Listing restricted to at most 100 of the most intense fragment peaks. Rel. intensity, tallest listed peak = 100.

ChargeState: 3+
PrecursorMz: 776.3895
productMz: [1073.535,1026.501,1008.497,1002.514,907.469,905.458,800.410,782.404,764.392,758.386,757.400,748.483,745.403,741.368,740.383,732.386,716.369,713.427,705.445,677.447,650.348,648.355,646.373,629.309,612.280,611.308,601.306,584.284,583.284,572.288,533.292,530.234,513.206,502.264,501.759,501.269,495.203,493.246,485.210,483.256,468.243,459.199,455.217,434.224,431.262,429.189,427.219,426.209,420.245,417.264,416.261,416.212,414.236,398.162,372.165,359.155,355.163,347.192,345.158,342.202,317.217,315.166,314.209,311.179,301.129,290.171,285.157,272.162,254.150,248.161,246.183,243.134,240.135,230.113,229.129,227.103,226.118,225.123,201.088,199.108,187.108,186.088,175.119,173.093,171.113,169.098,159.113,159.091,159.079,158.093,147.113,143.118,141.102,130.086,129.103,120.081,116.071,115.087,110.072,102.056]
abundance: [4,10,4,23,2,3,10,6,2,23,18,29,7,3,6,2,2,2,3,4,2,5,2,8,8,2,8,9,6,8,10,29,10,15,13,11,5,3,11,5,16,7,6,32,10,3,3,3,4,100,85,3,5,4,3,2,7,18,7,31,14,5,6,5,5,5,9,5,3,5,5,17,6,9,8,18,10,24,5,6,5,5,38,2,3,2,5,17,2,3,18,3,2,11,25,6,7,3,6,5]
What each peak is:
y(1) +K: 147.11
y(2) +T: 248.16
y(4) +TA: 420.25
y(6) +ID: 648.36
y(8) +QE: 905.46
y(9) +P: 1002.51
y(9)++: 501.76
y(10) +A: 1073.54
y(14)++: 764.39
b(2) +EA: 201.09
b(8): 800.41
b(10) +PE: 1026.50
y(1)-H2O: 129.10
y(1)-NH3: 130.09
y(2)-NH3++: 116.07
y(9)-NH3++: 493.25
b(6)-NH3: 611.31
b(8)-H2O: 782.40
b(10)-H2O: 1008.50
a(1): 102.06
a(2): 173.09
a(3): 272.16
y(9)++ isotope: 502.26
Interpretation: EAVKAETAPEVEAPQEIDTATK (90%)
Error: -3.1 ppm
Share of listed intensity explained: 18%
Protein's organism: Neurospora crassa
Order not shown by the fragments: E1-A2, V3-A8, P9-E10, V11-E12, Q15-E16, I17-D18, T19-A20

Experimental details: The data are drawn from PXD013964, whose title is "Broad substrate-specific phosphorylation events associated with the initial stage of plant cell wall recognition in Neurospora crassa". Sample origin: Neurospora crassa. Protein cleavage by trypsin. Spectra from Q Exactive.